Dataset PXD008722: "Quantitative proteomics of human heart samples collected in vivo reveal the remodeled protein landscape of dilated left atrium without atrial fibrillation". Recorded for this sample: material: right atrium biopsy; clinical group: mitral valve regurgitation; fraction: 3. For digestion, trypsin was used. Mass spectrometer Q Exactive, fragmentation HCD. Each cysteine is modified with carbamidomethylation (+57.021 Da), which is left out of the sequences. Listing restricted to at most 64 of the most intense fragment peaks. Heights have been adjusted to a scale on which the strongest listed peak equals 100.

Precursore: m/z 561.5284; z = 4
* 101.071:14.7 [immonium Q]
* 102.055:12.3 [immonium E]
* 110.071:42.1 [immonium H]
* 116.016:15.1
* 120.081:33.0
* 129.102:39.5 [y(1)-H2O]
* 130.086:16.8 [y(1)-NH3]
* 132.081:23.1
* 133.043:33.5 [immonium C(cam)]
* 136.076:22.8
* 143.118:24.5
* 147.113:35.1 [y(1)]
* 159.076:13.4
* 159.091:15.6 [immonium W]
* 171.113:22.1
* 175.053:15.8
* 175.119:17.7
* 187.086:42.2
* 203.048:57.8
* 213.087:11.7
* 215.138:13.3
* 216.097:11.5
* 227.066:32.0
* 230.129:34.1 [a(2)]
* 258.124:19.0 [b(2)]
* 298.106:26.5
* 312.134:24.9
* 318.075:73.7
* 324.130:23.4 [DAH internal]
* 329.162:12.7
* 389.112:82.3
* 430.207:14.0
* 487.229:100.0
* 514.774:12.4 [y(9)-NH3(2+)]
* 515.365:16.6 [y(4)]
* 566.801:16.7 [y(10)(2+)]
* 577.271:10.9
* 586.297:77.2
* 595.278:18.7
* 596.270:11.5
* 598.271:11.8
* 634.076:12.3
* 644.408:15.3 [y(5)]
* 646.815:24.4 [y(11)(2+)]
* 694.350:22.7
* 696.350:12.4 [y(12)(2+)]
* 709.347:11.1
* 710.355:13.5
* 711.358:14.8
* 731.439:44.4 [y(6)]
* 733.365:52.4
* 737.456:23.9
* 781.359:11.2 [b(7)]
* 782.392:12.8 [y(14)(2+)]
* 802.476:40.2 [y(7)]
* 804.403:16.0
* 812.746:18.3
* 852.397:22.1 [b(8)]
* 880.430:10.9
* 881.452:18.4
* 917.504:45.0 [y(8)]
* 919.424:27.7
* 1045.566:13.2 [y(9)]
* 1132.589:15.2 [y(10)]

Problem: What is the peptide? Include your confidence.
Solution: AWDAHVTAVCSQDASELVRK
Confidence: very high

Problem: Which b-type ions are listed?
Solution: b2, b7 and b8.